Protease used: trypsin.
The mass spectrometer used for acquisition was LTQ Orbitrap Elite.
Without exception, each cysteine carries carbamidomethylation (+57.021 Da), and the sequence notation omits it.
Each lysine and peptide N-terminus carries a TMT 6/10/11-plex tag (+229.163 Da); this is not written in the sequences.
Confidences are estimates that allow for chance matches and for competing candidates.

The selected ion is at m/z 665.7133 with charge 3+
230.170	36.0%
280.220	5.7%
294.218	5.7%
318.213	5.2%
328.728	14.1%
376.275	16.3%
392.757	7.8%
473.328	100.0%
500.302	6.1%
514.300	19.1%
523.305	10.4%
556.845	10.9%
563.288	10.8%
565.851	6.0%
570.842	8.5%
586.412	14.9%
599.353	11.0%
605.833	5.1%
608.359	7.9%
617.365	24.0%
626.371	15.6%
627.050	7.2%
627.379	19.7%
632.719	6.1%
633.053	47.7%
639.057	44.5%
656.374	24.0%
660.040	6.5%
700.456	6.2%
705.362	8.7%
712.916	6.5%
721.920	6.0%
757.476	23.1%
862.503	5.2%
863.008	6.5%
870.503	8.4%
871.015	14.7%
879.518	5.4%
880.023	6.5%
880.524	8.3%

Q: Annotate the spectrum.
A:
  376.275 y1 +K
  473.328 y2 +P
  586.412 y3 +L
  700.456 y4 +N
  757.476 y5 +G
  294.218 b1++ +K
  563.288 b5++
  705.362 b8++ +LGN
  328.728 b2-H3PO4++
  392.757 b3-H3PO4++
  514.300 b5-H3PO4++
  570.842 b6-H3PO4++
  599.353 b7-H3PO4++
  656.374 b8-H3PO4++
  712.916 b9-H3PO4++
  633.053 precursor-H3PO4+++
  660.040 precursor-NH3+++
  230.170 whole tag

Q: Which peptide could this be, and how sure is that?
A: KS[Phospho]QENLGNLPK
Reliability: 99%